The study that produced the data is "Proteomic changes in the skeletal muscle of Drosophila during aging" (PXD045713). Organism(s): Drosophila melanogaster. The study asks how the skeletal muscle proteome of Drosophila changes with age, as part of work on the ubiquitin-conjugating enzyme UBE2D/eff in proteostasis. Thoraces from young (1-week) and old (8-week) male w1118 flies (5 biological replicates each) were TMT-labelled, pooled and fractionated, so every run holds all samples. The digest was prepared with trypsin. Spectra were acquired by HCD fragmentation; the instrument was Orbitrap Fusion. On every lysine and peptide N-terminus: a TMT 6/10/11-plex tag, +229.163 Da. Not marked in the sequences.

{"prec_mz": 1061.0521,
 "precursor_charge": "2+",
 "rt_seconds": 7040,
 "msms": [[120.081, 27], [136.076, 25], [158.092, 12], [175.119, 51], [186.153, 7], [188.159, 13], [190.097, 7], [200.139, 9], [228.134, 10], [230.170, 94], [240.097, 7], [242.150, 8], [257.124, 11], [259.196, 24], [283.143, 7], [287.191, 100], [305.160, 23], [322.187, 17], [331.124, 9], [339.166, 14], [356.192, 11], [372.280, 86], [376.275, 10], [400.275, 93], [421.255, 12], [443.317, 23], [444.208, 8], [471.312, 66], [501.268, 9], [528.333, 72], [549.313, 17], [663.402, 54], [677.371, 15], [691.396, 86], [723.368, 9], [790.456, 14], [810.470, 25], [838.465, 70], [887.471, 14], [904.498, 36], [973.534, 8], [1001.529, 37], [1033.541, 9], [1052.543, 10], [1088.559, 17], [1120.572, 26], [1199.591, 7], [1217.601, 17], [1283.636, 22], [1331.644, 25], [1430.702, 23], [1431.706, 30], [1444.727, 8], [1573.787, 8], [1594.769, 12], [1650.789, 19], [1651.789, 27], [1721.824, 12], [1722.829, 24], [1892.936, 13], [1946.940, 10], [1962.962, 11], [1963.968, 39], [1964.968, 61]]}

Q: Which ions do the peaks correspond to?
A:
120.08	imm. F
136.08	imm. Y
158.09	y1-NH3
175.12	y1
200.14	internal NL-CO
228.13	internal NL
230.17	tag ion
242.15	internal LQ
257.12	internal QQ
259.20	a1
287.19	b1
305.16	y2-NH3
322.19	y2
331.12	internal SEN
356.19	internal NLQ
372.28	a2
400.28	b2
421.26	y3
443.32	a3
444.21	internal SENL
471.31	b3
528.33	b4
549.31	y4
663.40	a5
677.37	y5
691.40	b5
790.46	y6
810.47	a6
838.47	b6
887.47	y7-NH3
904.50	y7
973.53	a7
1001.53	b7
1033.54	y8
1052.54	precursor-NH3(2+)
1088.56	b8
1120.57	y9
1199.59	b9-H2O
1217.60	b9
1283.64	y10
1331.64	b10
1430.70	y11
1431.71	y11 M+1
1444.73	b11
1650.79	y13
1651.79	y13 M+1
1721.82	y14
1722.83	y14 M+1

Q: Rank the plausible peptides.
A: GLAGYFYSENLQQVFR, 0.99